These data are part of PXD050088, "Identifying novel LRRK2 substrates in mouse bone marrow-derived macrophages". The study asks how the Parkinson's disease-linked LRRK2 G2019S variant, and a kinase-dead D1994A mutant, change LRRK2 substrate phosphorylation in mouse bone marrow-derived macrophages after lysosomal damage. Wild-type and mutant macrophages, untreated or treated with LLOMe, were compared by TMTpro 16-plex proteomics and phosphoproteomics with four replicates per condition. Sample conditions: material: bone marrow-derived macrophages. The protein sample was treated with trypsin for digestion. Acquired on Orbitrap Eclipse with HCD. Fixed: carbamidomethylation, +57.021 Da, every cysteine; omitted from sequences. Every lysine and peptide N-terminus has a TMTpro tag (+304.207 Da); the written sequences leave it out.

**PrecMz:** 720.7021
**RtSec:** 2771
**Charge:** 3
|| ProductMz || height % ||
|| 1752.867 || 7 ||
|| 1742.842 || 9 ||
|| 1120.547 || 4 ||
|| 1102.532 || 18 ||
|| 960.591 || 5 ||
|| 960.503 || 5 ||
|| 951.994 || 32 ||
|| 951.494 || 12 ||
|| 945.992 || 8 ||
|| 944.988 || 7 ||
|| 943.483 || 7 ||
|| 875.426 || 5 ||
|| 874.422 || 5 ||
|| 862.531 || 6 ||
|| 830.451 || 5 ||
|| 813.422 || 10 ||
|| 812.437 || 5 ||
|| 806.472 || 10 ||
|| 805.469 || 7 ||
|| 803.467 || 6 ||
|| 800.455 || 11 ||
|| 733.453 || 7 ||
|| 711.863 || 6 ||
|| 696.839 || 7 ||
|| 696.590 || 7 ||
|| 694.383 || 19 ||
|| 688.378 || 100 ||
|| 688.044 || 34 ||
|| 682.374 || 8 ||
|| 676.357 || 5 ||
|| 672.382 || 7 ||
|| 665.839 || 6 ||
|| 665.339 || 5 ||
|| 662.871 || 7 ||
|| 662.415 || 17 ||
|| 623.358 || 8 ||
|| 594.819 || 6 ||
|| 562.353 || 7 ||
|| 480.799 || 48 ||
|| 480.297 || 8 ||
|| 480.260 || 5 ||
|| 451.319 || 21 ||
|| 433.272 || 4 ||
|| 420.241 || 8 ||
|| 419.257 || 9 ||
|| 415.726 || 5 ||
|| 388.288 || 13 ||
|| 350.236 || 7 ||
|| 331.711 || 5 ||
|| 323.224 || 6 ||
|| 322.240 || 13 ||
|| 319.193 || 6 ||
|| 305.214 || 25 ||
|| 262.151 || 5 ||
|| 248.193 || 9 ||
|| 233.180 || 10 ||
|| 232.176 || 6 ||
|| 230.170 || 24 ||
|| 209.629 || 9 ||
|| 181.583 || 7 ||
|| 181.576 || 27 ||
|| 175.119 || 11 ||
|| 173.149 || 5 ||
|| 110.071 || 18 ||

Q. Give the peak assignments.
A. y1 +K 451.319, y4 +PGG 662.415, y4++ 331.711, y5 +A 733.453, y7 +AR 960.591, y7++ 480.799, b1 +N 419.257, b3 +QE 676.357, b5-H3PO4 874.422, b7-H3PO4 1102.532, b9-H3PO4++ 665.339, p-H3PO4+++ 688.044, intact tag 305.214, b9-H3PO4++ M+1 665.839, b5-H3PO4 M+1 875.426

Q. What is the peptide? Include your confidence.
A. NQEES(ph)IDARAPGGK
Estimated confidence: very strong, 99%
Alternatives: none

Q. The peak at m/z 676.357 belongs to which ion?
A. The peak at m/z 676.357 is assigned to b3, which represents the first 3 residues (NQE), charge 1+.